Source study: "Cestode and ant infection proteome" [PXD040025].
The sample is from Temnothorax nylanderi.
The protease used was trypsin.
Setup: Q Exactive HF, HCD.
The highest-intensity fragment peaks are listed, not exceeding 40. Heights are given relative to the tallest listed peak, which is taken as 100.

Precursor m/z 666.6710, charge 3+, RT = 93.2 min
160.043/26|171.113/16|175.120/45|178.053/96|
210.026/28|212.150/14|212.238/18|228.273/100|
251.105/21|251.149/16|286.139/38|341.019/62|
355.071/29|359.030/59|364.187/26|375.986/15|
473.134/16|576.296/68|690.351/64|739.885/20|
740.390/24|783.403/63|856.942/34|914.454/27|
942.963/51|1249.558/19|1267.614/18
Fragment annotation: y1 +R (175.120), y9²⁺ (576.296), y11²⁺ +ID (690.351), y12²⁺ +V (739.885), y13²⁺ +S (783.403), y14²⁺ +F (856.942), y15²⁺ +D (914.454), y16²⁺ +G (942.963), b2 +LG (171.113), b3 +D (286.139), y12²⁺ M+1 (740.390)
Suggested sequence: LGDFSVIDTEFSNIRER
ID confidence: firm
Modifications: none | Chemical formula: C87H136N24O30 | Precursor mass error: +2.9 ppm | Explained intensity: 45% | Cleavages seen: 8 of 16 | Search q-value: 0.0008 | Observed mass: 1996.991 Da | Order not fixed by the main ion series: I7-D8, T9-E16